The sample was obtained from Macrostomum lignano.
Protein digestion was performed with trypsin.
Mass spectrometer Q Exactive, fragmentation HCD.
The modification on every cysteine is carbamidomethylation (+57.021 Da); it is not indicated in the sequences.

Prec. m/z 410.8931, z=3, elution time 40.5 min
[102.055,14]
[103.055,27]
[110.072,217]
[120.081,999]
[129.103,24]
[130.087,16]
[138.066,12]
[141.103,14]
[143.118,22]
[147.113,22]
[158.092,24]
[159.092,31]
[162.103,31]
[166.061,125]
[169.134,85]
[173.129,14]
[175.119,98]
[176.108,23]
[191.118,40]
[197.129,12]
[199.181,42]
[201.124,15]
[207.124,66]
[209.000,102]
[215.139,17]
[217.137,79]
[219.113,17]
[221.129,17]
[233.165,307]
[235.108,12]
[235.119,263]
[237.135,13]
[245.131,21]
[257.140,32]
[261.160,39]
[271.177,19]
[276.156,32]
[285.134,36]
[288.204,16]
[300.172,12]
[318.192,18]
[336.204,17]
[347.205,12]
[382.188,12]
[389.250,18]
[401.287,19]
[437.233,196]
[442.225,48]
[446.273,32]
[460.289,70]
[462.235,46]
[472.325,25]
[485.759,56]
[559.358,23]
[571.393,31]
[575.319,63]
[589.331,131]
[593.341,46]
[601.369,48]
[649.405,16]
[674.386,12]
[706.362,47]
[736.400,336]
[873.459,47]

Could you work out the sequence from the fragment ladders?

The uncharged mass of the precursor at m/z 410.8931 (3+) is 1229.657 Da.

Start at 19.018 (water plus a proton) and follow the y series from the C-terminus:
y1 175.119: +156.101 = R
y2 288.204: +113.085 = L/I
y3 389.250: +101.046 = T
y4 460.289: +71.039 = A
y5 589.331: +129.042 = E
y6 736.400: +147.069 = F
y7 873.459: +137.059 = H
Intact peptide (MH+) less the final y ion: 357.21 = a gap, left open

Result: [gap 357.21]HFEATLR, incomplete where a mass is shown. Each L may be isoleucine.

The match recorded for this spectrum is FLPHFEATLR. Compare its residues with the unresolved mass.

The gap of 357.21 is FLP, calculated 357.205.
The whole peptide comes to 1229.656 Da, against 1229.657 measured.

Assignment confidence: confident
What each peak is: 102.055 imm. E; 110.072 imm. H; 120.081 imm. F; 158.092 y(1)-NH3; 175.119 y(1); 197.129 internal TL-H2O; 207.124 internal PH-CO; 215.139 internal TL; 233.165 a(2); 235.119 internal PH; 257.140 internal HF-CO; 261.160 b(2); 271.177 y(2)-NH3; 285.134 internal HF; 288.204 y(2); 382.188 internal PHF; 389.250 y(3); 437.233 y(7)(2+); 460.289 y(4); 485.759 y(8)(2+); 589.331 y(5); 736.400 y(6); 873.459 y(7)